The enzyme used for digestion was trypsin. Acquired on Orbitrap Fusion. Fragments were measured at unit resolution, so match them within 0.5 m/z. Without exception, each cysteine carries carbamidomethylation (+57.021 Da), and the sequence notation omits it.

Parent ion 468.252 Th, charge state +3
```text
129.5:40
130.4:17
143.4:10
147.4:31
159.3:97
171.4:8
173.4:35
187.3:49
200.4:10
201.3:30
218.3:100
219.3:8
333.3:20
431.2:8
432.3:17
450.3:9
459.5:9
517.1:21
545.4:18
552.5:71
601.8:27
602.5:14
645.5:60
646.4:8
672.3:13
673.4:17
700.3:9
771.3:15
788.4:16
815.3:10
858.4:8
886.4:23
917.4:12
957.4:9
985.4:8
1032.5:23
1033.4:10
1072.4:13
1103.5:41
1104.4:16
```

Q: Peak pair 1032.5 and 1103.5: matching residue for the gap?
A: The observed gap, 71.0, agrees with the residue mass of alanine (A), 71.0.

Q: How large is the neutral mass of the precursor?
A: From (m/z − 1.00728) × 3 we get 1401.734 Da.

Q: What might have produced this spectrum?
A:
1. ISVADEDKLVDAK [99%]

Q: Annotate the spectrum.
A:
* 147.4 = y1
* 218.3 = y2
* 333.3 = y3
* 432.3 = y4
* 545.4 = y5
* 673.4 = y6
* 788.4 = y7
* 917.4 = y8
* 459.5 = y8 2+
* 1032.5 = y9
* 517.1 = y9 2+
* 1103.5 = y10
* 552.5 = y10 2+
* 601.8 = y11 2+
* 645.5 = y12 2+
* 201.3 = b2
* 858.4 = b8
* 450.3 = y8-H2O 2+
* 173.4 = a2
* 1033.4 = y9 isotope
* 1104.4 = y10 isotope